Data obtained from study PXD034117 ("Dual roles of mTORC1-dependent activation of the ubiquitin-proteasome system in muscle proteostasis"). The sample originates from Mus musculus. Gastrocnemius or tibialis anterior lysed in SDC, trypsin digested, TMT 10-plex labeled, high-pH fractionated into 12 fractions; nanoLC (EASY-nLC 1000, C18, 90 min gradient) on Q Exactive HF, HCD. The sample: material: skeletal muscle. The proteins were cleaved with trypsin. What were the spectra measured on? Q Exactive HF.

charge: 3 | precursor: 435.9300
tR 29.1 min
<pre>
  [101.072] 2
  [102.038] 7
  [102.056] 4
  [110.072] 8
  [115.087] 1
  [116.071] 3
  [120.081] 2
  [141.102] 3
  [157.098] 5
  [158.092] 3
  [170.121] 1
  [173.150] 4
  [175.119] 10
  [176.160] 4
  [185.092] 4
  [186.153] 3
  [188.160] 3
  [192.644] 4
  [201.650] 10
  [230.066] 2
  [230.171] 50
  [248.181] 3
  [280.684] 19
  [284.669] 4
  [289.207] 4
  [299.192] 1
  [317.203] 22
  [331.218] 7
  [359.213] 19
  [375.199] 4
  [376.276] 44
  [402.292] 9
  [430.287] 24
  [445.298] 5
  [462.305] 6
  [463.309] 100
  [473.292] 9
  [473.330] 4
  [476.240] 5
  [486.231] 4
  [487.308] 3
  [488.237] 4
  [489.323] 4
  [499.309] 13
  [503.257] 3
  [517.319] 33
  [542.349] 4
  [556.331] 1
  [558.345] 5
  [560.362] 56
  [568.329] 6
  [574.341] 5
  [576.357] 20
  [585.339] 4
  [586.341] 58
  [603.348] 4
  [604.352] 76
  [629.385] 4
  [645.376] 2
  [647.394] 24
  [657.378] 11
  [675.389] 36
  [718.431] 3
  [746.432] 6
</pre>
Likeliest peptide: [TMT6plex]-SISSAAPSK[TMT6plex] (confidence 90%)
Theoretical neutral mass: 1304.7706 Da | Error: -1.8 ppm | Explained intensity: 78% | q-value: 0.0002 | Observed mass: 1304.768 Da | Order not fixed by the main ion series: none
Peak annotations:
mz,ion
157.10,PS-CO internal
185.09,PS internal
230.17,whole tag
280.68,y3^2
289.21,a1
317.20,b1
376.28,y1
402.29,a2
430.29,b2
445.30,y2-H2O
463.31,y2
489.32,a3
499.31,b3-H2O
517.32,b3
542.35,y3-H2O
560.36,y3
576.36,a4
586.34,b4-H2O
604.35,b4
647.39,a5
657.38,b5-H2O
675.39,b5
718.43,a6
746.43,b6